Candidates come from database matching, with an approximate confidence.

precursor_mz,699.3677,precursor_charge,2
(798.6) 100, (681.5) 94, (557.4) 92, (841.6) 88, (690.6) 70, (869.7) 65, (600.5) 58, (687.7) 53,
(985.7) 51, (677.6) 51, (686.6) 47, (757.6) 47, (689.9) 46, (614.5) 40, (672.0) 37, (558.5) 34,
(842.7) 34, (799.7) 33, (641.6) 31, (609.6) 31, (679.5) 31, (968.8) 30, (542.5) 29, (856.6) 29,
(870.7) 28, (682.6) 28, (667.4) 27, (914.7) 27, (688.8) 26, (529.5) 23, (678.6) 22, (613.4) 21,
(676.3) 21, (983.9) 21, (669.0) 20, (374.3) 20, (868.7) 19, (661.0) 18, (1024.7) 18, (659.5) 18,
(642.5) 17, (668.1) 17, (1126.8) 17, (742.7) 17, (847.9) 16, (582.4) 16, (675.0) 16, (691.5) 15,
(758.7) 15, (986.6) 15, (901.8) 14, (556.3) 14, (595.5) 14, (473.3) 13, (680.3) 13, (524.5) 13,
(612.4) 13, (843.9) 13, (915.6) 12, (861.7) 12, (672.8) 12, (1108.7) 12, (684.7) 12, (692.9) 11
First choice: VVDVEVAEPSTPR [confident]
Modifications: none; Theoretical neutral mass: 1396.7198 Da; Error: +0.7 ppm; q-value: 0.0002; Measured neutral mass: 1396.721 Da
Annotated peaks:
(798.6) 100 <none>, (681.5) 94 <none>, (557.4) 92 <y5>, (841.6) 88 <b8>, (690.6) 70 <precursor-H2O++>, (869.7) 65 <none>, (600.5) 58 <y11++>, (687.7) 53 <none>,
(985.7) 51 <y9>, (677.6) 51 <none>, (686.6) 47 <y6>, (757.6) 47 <y7>, (689.9) 46 <none>, (614.5) 40 <none>, (672.0) 37 <none>, (558.5) 34 <y5 iso1>,
(842.7) 34 <b8 iso1>, (799.7) 33 <none>, (641.6) 31 <b6>, (609.6) 31 <none>, (679.5) 31 <none>, (968.8) 30 <none>, (542.5) 29 <b5>, (856.6) 29 <y8>,
(870.7) 28 <none>, (682.6) 28 <none>, (667.4) 27 <none>, (914.7) 27 <none>, (688.8) 26 <none>, (529.5) 23 <none>, (678.6) 22 <none>, (613.4) 21 <none>,
(676.3) 21 <none>, (983.9) 21 <none>, (669.0) 20 <none>, (374.3) 20 <none>, (868.7) 19 <none>, (661.0) 18 <none>, (1024.7) 18 <none>, (659.5) 18 <none>,
(642.5) 17 <b6 iso1>, (668.1) 17 <none>, (1126.8) 17 <b11>, (742.7) 17 <none>, (847.9) 16 <none>, (582.4) 16 <none>, (675.0) 16 <none>, (691.5) 15 <none>,
(758.7) 15 <y7 iso1>, (986.6) 15 <y9 iso1>, (901.8) 14 <none>, (556.3) 14 <none>, (595.5) 14 <none>, (473.3) 13 <none>, (680.3) 13 <none>, (524.5) 13 <b5-H2O>,
(612.4) 13 <none>, (843.9) 13 <none>, (915.6) 12 <none>, (861.7) 12 <none>, (672.8) 12 <none>, (1108.7) 12 <b11-H2O>, (684.7) 12 <none>, (692.9) 11 <none>

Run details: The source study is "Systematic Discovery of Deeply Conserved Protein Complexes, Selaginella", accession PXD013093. Organism: Selaginella moellendorffii. Sample conditions: run type: fraction series; material: green tissue; extract: native protein extract, size exclusion chromatography; fraction: SEC fraction 12. Proteolytic enzyme: trypsin. Instrument for these spectra: Orbitrap Fusion Lumos. Expect fragment mass errors of up to 0.5 m/z.